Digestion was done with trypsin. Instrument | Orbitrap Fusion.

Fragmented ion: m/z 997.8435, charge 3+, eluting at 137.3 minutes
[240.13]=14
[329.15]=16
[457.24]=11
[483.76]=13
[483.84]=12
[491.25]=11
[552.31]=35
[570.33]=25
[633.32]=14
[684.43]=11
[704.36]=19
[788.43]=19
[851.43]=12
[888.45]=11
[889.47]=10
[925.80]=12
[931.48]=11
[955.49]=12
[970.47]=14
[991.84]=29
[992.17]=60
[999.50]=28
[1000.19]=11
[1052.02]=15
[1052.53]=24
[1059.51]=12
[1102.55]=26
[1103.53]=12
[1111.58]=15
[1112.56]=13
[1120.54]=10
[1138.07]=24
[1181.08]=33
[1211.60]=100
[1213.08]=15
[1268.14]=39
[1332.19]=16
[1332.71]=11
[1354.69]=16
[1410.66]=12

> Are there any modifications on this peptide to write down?
No.

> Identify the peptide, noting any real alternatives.
EAQKIFATYTQEQVDKIFFAAASAADK (0.99)

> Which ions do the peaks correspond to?
491.25 [y5], 633.32 [y7], 704.36 [y8], 851.43 [y9], 1111.58 [y11], 1354.69 [y13], 1052.02 [y19++], 1102.55 [y20++], 1138.07 [y21++], 1211.60 [y22++], 1268.14 [y23++], 1332.19 [y24++], 329.15 [b3], 457.24 [b4], 570.33 [b5], 788.43 [b7], 889.47 [b8], 1052.53 [b9], 1410.66 [b12], 552.31 [b5-H2O], 991.84 [prec-H2O+++], 992.17 [prec-NH3+++]

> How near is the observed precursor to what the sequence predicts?
Theoretical m/z 997.8415; mass error +2.0 ppm.